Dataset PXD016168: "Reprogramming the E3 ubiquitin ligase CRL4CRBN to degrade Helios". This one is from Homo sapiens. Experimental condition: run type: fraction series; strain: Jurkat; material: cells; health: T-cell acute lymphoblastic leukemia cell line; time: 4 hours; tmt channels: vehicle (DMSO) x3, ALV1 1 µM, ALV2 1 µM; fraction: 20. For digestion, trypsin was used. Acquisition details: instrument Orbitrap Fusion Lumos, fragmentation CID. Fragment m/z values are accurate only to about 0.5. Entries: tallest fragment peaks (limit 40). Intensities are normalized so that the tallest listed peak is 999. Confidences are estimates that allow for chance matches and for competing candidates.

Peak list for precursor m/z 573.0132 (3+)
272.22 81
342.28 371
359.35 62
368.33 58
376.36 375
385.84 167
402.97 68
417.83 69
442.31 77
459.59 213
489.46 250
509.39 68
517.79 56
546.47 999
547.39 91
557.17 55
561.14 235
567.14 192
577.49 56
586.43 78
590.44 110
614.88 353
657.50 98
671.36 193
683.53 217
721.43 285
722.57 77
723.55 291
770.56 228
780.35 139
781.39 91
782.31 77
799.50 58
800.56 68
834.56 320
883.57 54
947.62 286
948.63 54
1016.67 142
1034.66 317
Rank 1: [TMT6plex]-FVNMLLSHGIK[TMT6plex] (confidence 0.99)
Calculated mass: 1716.0162 Da | Backbone bonds with an ion: 8 of 10 | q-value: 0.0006 | Protein's organism: Homo sapiens
Matched peaks: y3 (546.47); y1 (376.36); y4++ (342.28); b9++ (614.88); b5 (834.56); b7 (1034.66); b6 (947.62); b4 (721.43); y2 (489.46); y5 (770.56); y4 (683.53); b10++ or y10++ (671.36); precursor-H2O+++ (567.14); y5++ (385.84); b7-H2O (1016.67); b3 (590.44); y3 isotope (547.39); b8++ (586.43); y6++ (442.31); b4 isotope (722.57); b5++ (417.83); y1-NH3 (359.35); b8-H2O++ (577.49); b7++ (517.79); y6 (883.57); b6 isotope (948.63)